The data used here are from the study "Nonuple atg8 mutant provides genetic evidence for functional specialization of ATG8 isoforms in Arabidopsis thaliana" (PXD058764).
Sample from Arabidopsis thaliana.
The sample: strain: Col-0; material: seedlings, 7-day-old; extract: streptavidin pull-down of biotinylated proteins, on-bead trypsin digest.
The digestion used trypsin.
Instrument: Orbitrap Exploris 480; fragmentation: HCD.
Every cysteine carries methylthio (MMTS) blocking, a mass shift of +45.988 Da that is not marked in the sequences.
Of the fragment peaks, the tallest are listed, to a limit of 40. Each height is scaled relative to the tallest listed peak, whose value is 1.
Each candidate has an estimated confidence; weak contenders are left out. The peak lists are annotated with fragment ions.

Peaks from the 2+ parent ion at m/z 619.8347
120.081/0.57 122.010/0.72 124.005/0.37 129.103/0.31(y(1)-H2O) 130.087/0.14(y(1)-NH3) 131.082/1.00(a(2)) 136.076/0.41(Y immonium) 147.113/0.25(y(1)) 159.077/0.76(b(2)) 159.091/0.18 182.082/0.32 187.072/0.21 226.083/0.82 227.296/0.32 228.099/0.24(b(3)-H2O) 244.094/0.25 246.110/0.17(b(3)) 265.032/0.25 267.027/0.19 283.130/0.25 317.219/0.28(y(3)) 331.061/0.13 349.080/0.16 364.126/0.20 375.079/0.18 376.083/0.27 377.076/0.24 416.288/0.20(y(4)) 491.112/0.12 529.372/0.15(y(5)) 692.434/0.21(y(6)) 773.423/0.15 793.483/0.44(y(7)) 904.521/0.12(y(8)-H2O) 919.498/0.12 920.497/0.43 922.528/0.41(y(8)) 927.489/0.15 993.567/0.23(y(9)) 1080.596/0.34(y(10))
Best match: SASAETYLVGLK (confidence 99%)
Elemental formula: C55H91N13O19; Precursor mass error: -0.5 ppm; Bond coverage: 9 of 11; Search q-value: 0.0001; Observed mass: 1237.655 Da